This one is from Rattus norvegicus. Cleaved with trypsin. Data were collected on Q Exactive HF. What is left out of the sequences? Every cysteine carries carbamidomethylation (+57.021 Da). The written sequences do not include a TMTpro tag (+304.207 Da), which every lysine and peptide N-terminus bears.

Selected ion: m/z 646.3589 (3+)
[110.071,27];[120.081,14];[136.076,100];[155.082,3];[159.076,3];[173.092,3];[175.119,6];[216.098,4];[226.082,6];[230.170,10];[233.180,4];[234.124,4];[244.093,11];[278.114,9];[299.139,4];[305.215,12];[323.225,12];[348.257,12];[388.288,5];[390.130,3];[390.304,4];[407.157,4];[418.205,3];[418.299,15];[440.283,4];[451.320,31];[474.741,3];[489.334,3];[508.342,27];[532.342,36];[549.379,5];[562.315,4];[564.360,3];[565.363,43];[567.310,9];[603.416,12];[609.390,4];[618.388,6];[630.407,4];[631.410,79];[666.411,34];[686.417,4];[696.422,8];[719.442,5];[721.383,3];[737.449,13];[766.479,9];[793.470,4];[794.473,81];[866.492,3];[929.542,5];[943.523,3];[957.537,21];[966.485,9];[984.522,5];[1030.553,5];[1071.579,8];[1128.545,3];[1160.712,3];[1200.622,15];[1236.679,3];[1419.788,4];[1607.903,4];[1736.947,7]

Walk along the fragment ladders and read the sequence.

In neutral form, the 3+ precursor at m/z 646.3589 has a mass of 1936.055 Da.

y fragments, read from the C-terminus, starting with one water and one proton (19.018):
y1 451.320: +432.302 = K(+304.21)
y2 508.342: +57.022 = G
y3 565.363: +57.021 = G
y4 666.411: +101.048 = T
y5 737.449: +71.038 = A
y6 866.492: +129.043 = E
Between the last y ion and the whole peptide (MH+): 1070.57 = residues left unassigned

b ladder from the N-terminus, baseline proton = 1.007:
b1 418.299: +417.292 = L/I with the terminal +304.21
b2 532.342: +114.043 = N
b3 631.410: +99.068 = V
b4 794.473: +163.063 = Y
b5 957.537: +163.064 = Y
b6 1071.579: +114.042 = N
b7 1200.622: +129.043 = E

The match is INVYYNEATGGK (calculated mass 1936.055 Da). The mass differences alone cannot distinguish L from I.

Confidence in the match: 0.99
What each peak is: 136.076 = imm. Y, 155.082 = internal AT-18, 159.076 = internal TG, 173.092 = internal AT, 216.098 = internal TGG, 226.082 = internal NE-18, 244.093 = internal NE, 278.114 = internal YN, 305.215 = tag ion, 390.304 = a1, 407.157 = internal YNE, 418.299 = b1, 451.320 = y1, 508.342 = y2, 532.342 = b2, 565.363 = y3, 603.416 = a3, 631.410 = b3, 666.411 = y4, 719.442 = y5-18, 737.449 = y5, 766.479 = a4, 794.473 = b4, 866.492 = y6, 929.542 = a5, 957.537 = b5, 1071.579 = b6, 1200.622 = b7